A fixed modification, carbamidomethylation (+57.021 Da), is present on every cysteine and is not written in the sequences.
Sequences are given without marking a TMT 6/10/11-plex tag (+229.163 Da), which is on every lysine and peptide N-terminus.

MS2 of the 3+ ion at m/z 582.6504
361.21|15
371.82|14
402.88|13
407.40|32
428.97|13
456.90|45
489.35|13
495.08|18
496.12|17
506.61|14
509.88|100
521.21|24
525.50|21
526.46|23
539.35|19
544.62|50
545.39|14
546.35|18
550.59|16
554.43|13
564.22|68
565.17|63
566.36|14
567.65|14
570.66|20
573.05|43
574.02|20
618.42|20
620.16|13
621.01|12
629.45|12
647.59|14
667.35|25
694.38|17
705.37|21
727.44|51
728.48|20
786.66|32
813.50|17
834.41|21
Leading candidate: SQALLAVESEQWR
Certainty: probable, 90%
Formula: C74[13C]4H125N20[15N]O24
Theoretical neutral mass: 1744.9311 Da
Intensity explained: 22%
Bonds covered: 7 of 12
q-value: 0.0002
Neutral mass: 1744.929 Da
Order not fixed by the main ion series: S1-A6
Ions assigned:
b7++ 456.90
b12++ 786.66
b6++ 407.40
y5 705.37
y6 834.41
y4 618.42
b6 813.50
y2 361.21
y3 489.35
b4 or b10++ 629.45

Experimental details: The sample was prepared from Synechococcus elongatus PCC 7942 = FACHB-805. Sample details: strain: PCC 7942; time: dawn; extract: soluble supernatant fraction. Digested with trypsin. Instrument and fragmentation method: Orbitrap Fusion Lumos, CID. Expect fragment mass errors of up to 0.5 m/z.